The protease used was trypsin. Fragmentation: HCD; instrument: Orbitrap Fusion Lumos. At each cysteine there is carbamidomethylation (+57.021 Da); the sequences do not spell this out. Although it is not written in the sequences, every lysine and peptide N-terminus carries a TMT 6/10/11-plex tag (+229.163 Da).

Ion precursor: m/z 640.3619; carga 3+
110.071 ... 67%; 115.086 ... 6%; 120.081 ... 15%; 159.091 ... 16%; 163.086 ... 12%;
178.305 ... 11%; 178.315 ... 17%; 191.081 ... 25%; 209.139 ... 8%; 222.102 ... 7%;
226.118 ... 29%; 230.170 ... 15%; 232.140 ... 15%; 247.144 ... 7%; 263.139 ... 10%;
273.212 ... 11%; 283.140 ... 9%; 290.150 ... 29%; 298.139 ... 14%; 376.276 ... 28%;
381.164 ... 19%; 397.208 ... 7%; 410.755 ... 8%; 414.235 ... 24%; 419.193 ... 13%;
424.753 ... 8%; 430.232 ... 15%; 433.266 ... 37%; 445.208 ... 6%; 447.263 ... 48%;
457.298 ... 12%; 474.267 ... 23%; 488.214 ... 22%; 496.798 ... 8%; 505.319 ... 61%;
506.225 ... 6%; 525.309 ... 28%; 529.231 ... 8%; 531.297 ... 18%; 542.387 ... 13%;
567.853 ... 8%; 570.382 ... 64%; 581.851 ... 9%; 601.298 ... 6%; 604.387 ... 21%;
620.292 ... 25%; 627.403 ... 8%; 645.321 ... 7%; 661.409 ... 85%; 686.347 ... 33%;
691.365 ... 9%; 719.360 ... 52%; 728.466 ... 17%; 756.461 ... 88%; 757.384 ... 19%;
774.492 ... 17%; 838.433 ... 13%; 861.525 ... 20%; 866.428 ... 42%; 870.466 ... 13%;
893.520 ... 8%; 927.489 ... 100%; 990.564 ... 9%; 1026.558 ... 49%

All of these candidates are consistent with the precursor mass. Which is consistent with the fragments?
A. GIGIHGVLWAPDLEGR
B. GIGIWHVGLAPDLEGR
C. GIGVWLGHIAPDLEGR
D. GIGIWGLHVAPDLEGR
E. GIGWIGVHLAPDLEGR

Which one? B, GIGIWHVGLAPDLEGR. How many b and y ions match? 7 for A, 15 for B, 8 for C, 8 for D and 9 for E.

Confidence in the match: 99%
What each peak is:
- 927.489: y9
- 756.461: b5
- 110.071: Imm-H
- 570.382: b4
- 1026.558: y10
- 447.263: b6^2
- 686.347: y6
- 525.309: b8^2
- 474.267: y4
- 757.384: y7
- 728.466: a5
- 159.091: Imm-W
- 232.140: y2
- 230.170: whole tag
- 542.387: a4
- 870.466: y8
- 457.298: b3
- 581.851: b9^2
- 893.520: b6
- 496.798: b7^2
- 397.208: internal LAPD